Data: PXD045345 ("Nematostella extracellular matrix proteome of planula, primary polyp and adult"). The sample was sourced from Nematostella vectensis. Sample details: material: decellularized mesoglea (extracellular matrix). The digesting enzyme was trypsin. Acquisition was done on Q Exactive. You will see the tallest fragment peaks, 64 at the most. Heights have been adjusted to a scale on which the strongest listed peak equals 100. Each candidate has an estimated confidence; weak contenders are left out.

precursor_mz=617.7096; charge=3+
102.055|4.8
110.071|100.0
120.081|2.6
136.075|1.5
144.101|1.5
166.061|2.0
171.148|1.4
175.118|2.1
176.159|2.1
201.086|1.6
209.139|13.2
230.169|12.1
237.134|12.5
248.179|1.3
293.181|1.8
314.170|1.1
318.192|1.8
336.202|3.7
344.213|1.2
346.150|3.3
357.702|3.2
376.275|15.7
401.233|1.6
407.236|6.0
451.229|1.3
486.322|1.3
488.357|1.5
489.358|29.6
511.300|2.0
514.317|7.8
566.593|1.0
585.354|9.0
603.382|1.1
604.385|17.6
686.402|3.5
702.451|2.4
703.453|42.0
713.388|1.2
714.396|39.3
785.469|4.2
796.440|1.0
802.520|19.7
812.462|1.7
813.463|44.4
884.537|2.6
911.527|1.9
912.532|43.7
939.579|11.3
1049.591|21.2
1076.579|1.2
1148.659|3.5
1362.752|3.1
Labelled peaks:
- 376.275: y1+
- 489.358: y2+
- 604.385: y3+
- 703.453: y4+
- 802.520: y5+
- 939.579: y6+
- 344.213: b1+
- 401.233: b2+
- 514.317: b3+
- 585.354: b4+
- 714.396: b5+
- 813.463: b6+
- 912.532: b7+
- 1049.591: b8+
- 1148.659: b9+
- 1362.752: b11+
- 796.440: b6-NH3+
- 486.322: a3+
- 686.402: a5+
- 785.469: a6+
- 884.537: a7+
- 201.086: int AE
- 209.139: int VH-CO
- 237.134: int VH
- 314.170: int LAE
- 336.202: int VVH
- 451.229: int HVVD
- 102.055: E immonium
- 110.071: H immonium
- 230.169: cleaved tag
Sequences that fit:
1) [TMT6plex]-NGLAEVVHVVDLK[TMT6plex], 99%
PTMs: a TMT 6/10/11-plex tag on the N-terminus and a TMT 6/10/11-plex tag on K13
Chemical formula: C78[13C]8H145N19[15N]2O23
Precursor mass error: +2.1 ppm
Protein match: Uncharacterized protein (NEMVEDRAFT_v1g211304, A7SF37)
Protein positions: 2886-2898
Measured neutral mass: 1850.107 Da
Residues whose order the peaks leave open: none